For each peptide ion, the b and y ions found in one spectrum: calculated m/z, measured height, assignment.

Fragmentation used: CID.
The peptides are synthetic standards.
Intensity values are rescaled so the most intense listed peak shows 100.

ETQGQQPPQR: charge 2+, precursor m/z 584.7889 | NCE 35
{175.119, 2} y1
{359.156, 2} b3
{400.230, 6} y3
{469.744, 8} y8^2
{497.283, 100} y4
{544.236, 3} b5
{625.342, 21} y5
{672.295, 11} b6
{753.400, 3} y6
{810.422, 10} y7
{994.459, 2} b9

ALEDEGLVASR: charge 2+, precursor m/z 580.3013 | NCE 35
{175.119, 4} y1
{185.128, 16} b2
{262.151, 32} y2
{314.171, 11} b3
{333.188, 100} y3
{429.198, 14} b4
{432.257, 91} y4
{488.241, 42} y9^2
{544.783, 7} y10^2
{545.341, 24} y5
{558.241, 32} b5
{602.362, 86} y6
{615.262, 10} b6
{728.346, 51} b7
{731.405, 31} y7
{827.415, 70} b8
{846.432, 69} y8
{898.452, 34} b9
{975.474, 91} y9
{985.484, 8} b10

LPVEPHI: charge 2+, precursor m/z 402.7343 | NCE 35
{211.144, 6} b2
{269.161, 1} y2
{297.666, 2} y5^2
{310.213, 2} b3
{337.187, 12} b6^2
{346.192, 100} y6^2
{366.214, 13} y3
{439.255, 5} b4
{495.256, 4} y4
{594.325, 19} y5
{673.367, 4} b6
{691.377, 9} y6

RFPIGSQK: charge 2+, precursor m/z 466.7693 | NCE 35
{147.113, 22} y1
{257.660, 21} b4^2
{275.171, 8} y2
{286.171, 5} b5^2
{304.177, 25} b2
{315.184, 4} y6^2
{329.687, 10} b6^2
{362.203, 12} y3
{388.719, 2} y7^2
{393.716, 3} b7^2
{401.230, 17} b3
{419.225, 30} y4
{514.314, 73} b4
{532.309, 6} y5
{571.335, 50} b5
{629.362, 29} y6
{658.367, 58} b6
{776.430, 15} y7
{786.426, 100} b7

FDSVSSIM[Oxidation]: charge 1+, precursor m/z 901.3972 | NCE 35
{263.103, 2} b2
{279.137, 13} y2
{350.135, 5} b3
{366.169, 15} y3
{449.203, 5} b4
{453.201, 59} y4
{536.235, 10} b5
{552.270, 13} y5
{623.267, 13} b6
{639.302, 21} y6
{736.351, 100} b7
{754.329, 2} y7

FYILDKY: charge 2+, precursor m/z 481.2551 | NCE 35
{182.081, 9} y1
{310.176, 5} y2
{311.139, 56} b2
{390.718, 2} b6^2
{407.721, 2} y6^2
{424.223, 19} b3
{425.203, 19} y3
{537.307, 5} b4
{538.287, 41} y4
{651.371, 100} y5
{652.334, 36} b5
{780.429, 13} b6
{814.435, 4} y6

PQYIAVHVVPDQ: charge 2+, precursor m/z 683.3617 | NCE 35
{226.119, 2} b2
{262.103, 3} y2
{359.156, 50} y3
{389.182, 2} b3
{454.753, 1} b8^2
{458.225, 7} y4
{502.266, 2} b4
{504.287, 2} b9^2
{552.814, 2} b10^2
{573.303, 2} b5
{610.327, 8} b11^2
{672.372, 7} b6
{694.352, 10} y6
{793.420, 2} y7
{809.430, 3} b7
{864.457, 3} y8
{908.499, 10} b8
{977.541, 3} y9
{1007.567, 100} b9
{1140.605, 6} y10
{1219.647, 5} b11

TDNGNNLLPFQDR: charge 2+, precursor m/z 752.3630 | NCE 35
{418.204, 2} y3
{565.273, 1} y4
{644.326, 4} y11^2
{662.326, 100} y5
{729.316, 5} b7
{775.410, 19} y6
{842.400, 21} b8
{888.494, 4} y7
{1002.537, 2} y8
{1173.601, 1} y10

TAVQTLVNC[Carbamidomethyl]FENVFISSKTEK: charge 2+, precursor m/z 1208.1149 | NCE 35
{377.203, 3} y3
{400.219, 2} b4
{501.267, 2} b5
{505.298, 3} y4
{592.330, 12} y5
{614.351, 9} b6
{679.362, 57} y6
{713.419, 8} b7
{714.872, 3} y12^2
{792.446, 25} y7
{794.887, 4} y13^2
{827.462, 2} b8
{851.909, 5} y14^2
{901.443, 4} y15^2
{939.515, 56} y8
{957.985, 6} y16^2
{987.493, 4} b9
{1008.509, 21} y17^2
{1038.583, 12} y9
{1070.541, 3} b19^2
{1072.538, 36} y18^2
{1122.073, 26} y19^2
{1134.561, 9} b10
{1152.626, 37} y10
{1157.591, 9} y20^2
{1263.604, 7} b11
{1281.668, 18} y11
{1377.647, 5} b12
{1428.737, 24} y12
{1476.715, 27} b13
{1588.768, 35} y13
{1623.784, 7} b14
{1702.811, 100} y14
{1736.868, 12} b15
{1801.879, 42} y15
{1823.900, 2} b16
{1914.963, 11} y16

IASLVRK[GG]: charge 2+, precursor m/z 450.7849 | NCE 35
{185.128, 29} b2
{261.156, 11} y1
{272.160, 8} b3
{358.724, 31} y5^2
{385.245, 8} b4
{394.243, 14} y6^2
{417.257, 20} y2
{484.313, 5} b5
{516.325, 36} y3
{629.409, 14} y4
{640.414, 13} b6
{716.441, 100} y5
{787.478, 11} y6